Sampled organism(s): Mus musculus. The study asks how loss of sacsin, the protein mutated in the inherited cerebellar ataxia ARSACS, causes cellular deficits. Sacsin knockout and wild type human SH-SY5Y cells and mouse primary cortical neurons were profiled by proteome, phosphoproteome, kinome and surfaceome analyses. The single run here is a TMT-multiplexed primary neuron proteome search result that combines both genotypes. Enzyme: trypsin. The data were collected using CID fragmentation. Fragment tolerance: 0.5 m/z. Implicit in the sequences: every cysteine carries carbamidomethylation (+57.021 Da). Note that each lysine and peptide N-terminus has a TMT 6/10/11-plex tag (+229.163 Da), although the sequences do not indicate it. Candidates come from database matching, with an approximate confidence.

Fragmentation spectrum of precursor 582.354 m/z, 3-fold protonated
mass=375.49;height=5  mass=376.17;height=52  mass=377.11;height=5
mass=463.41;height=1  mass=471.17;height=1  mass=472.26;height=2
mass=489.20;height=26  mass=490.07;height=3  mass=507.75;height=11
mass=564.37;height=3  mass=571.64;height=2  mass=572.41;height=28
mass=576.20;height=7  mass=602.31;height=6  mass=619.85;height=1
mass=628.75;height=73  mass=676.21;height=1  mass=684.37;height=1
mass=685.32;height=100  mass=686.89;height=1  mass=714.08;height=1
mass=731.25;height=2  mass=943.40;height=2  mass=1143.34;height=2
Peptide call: LLEETQAELLK
Certainty: 99%
Intensity explained: 94%
Bonds covered: 5 of 10
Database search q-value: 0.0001
Protein's organism: Mus musculus
Precursor neutral mass: 1744.040 Da
Order taken from the database: L1-Q6
Ions assigned:
376.17  y1
377.11  y1 isotope
489.20  y2
490.07  y2 isotope
507.75  b7++
572.41  b8++
576.20  parent-H2O+++
602.31  y3
628.75  b9++
685.32  b10++
731.25  y4
943.40  b6
1143.34  b8